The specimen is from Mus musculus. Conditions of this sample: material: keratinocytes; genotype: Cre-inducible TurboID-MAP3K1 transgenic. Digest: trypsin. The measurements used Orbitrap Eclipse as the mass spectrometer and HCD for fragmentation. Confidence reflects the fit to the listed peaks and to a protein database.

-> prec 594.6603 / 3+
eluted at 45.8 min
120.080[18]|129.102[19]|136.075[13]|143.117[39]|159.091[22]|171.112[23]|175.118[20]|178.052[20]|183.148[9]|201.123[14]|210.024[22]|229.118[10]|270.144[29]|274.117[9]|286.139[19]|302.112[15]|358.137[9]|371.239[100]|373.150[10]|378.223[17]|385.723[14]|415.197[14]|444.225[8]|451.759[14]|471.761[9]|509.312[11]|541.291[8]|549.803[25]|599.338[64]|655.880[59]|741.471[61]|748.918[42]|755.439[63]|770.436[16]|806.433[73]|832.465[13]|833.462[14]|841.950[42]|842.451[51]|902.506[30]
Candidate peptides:
  VADWLVQNDPSLLRR (99%)
Modified residues: none; Chemical formula: C79H128N24O23; Precursor mass error: +0.4 ppm; Explained intensity: 67%; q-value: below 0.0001; Source protein: Centrosomal protein of 170 kDa protein B (Cep170b, Q80U49); Residues: 314-328
Annotation:
120.080[18] (none)|129.102[19] (none)|136.075[13] (none)|143.117[39] (a2)|159.091[22] (imm W)|171.112[23] (b2)|175.118[20] (y1)|178.052[20] (none)|183.148[9] (none)|201.123[14] (internal SL)|210.024[22] (none)|229.118[10] (none)|270.144[29] (none)|274.117[9] (internal DW-CO)|286.139[19] (b3)|302.112[15] (internal DW)|358.137[9] (internal QND)|371.239[100] (y6(2+))|373.150[10] (internal ADW)|378.223[17] (none)|385.723[14] (none)|415.197[14] (internal DWL)|444.225[8] (none)|451.759[14] (none)|471.761[9] (none)|509.312[11] (none)|541.291[8] (y9-NH3(2+))|549.803[25] (y9(2+))|599.338[64] (y10(2+))|655.880[59] (y11(2+))|741.471[61] (y6)|748.918[42] (y12(2+))|755.439[63] (none)|770.436[16] (none)|806.433[73] (y13(2+))|832.465[13] (none)|833.462[14] (none)|841.950[42] (y14(2+))|842.451[51] (y14(2+) iso1)|902.506[30] (none)